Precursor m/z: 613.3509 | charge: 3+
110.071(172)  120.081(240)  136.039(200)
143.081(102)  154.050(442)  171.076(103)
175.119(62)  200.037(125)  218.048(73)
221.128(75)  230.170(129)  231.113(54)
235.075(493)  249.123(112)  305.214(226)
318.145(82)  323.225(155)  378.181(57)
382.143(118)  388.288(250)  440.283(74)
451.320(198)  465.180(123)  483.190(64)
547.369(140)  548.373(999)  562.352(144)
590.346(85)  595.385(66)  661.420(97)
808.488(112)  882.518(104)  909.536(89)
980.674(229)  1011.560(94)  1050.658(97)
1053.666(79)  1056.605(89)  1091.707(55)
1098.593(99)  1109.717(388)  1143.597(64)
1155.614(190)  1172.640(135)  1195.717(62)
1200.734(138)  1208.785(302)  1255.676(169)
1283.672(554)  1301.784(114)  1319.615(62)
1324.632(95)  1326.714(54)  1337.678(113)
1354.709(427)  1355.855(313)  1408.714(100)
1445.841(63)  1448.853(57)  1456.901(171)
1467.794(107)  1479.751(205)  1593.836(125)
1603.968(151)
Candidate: SM[Oxidation]FTFVEK[TMTpro]PK[TMTpro]
Probability: 99%
Modifications: oxidation on M2, a TMTpro tag on K8 and a TMTpro tag on K10
Monoisotopic mass: 1837.0305 Da
Precursor error: +0.2 ppm
Cleavages seen: 8 of 9
From protein: Synaptopodin (Synpo, Q9Z327)
Protein positions: 612-621
Species: Rattus norvegicus
Measured neutral mass: 1837.031 Da
Peak identities: 451.320 y1, 548.373 y2, 980.674 y3, 1109.717 y4, 1208.785 y5, 1355.855 y6, 1456.901 y7, 1603.968 y8, 235.075 b2, 382.143 b3, 483.190 b4, 1091.707 y4-H2O, 171.076 b2-CH4SO, 318.145 b3-CH4SO, 465.180 b4-H2O, 661.420 int. VEK[TMTpro], 808.488 int. FVEK[TMTpro], 120.081 imm. F, 305.214 cleaved tag

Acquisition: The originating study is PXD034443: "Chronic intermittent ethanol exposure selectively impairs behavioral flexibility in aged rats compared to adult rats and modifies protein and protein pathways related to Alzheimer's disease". Organism(s): Rattus norvegicus. Sample conditions: material: hippocampus; time: young adult (8 weeks old at start); tmt mix: ethanol gavage and water gavage rats; fraction: 7. Proteins were cut into peptides with trypsin. Tandem mass spectra were obtained on Q Exactive HF.